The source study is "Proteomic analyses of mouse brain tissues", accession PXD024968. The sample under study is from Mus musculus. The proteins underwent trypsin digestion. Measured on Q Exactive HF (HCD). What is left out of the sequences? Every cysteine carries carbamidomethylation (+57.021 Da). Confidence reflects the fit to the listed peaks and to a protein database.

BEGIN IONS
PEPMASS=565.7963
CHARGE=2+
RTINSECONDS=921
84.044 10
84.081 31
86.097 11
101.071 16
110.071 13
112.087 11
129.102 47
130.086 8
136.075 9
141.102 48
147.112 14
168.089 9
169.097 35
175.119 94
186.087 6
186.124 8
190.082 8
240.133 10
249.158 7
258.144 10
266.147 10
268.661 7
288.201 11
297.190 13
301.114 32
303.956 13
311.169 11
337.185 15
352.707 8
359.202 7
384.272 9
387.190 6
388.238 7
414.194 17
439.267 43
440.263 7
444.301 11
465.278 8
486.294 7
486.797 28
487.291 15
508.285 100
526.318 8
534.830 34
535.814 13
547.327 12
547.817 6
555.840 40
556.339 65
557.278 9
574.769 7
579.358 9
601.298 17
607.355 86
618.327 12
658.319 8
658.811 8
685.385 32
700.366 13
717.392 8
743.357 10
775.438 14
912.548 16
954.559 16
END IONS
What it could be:
1. DGQLVTEGRR (99%)
Chemical formula: C45H79N17O17
Calculated mass: 1129.5840 Da
Error: -5.2 ppm
Bonds covered: 6 of 9
Protein: Obscurin (Obscn, A2AAJ9)
Organism: Mus musculus
Neutral mass: 1129.578 Da
Order not shown by the fragments: G2-Q3, T6-E7, G8-R9
Peak labels: 175.119 = y1, 388.238 = y3, 618.327 = y5, 717.392 = y6, 359.202 = y6 2+, 508.285 = y9 2+, 301.114 = b3, 414.194 = b4, 743.357 = b7, 601.298 = y5-NH3, 700.366 = y6-NH3, 557.278 = prec-NH3 2+, 84.044 = immonium E-H2O, 86.097 = immonium L/I, 101.071 = immonium Q, 112.087 = immonium R-NH3